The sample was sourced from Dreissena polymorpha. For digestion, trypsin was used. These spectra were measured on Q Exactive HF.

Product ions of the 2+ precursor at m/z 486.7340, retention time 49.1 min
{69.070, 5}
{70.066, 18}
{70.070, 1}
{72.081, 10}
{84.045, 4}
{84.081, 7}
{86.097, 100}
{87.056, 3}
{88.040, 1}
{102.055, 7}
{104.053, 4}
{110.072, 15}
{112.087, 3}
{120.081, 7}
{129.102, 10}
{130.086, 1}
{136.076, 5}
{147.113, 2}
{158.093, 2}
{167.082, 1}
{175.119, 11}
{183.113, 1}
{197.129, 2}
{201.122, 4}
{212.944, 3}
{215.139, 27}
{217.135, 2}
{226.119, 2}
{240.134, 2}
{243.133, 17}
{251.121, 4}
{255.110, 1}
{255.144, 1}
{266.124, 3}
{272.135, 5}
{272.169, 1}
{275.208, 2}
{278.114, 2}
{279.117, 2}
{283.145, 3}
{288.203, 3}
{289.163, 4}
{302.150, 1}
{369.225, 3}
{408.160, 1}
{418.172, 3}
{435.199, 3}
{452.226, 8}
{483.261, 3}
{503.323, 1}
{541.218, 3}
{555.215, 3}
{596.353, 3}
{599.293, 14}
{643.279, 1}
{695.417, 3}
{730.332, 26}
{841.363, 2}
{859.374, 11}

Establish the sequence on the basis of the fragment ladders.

The precursor is at m/z 486.7340, its charge is 2+, and its neutral mass is 971.453 Da.

The y-ion series, read from the C-terminus, with a start of 19.018 (water plus a proton):
y1 175.119: +156.101 = R
y2 289.163: +114.044 = N
y3 452.226: +163.063 = Y
y4 599.293: +147.067 = F
y5 730.332: +131.039 = M
y6 859.374: +129.042 = E
Last y ion to MH+: 113.09 = L/I

The peptide assignment is IEMFYNR, for which the calculated mass is 971.453 Da. The ladders do not distinguish L from I.

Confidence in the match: 0.99
Ion assignments: 175.12 y1 +R, 289.16 y2 +N, 452.23 y3 +Y, 599.29 y4 +F, 730.33 y5 +M, 859.37 y6 +E, 243.13 b2 +IE, 158.09 y1-17, 272.14 y2-17, 435.20 y3-17, 841.36 y6-18, 215.14 a2, 251.12 internal MF-28, 278.11 internal YN, 279.12 internal MF, 408.16 internal EMF, 84.05 imm E-18, 86.10 imm L/I, 87.06 imm N, 102.06 imm E, 104.05 imm M, 112.09 imm R-17, 120.08 imm F, 136.08 imm Y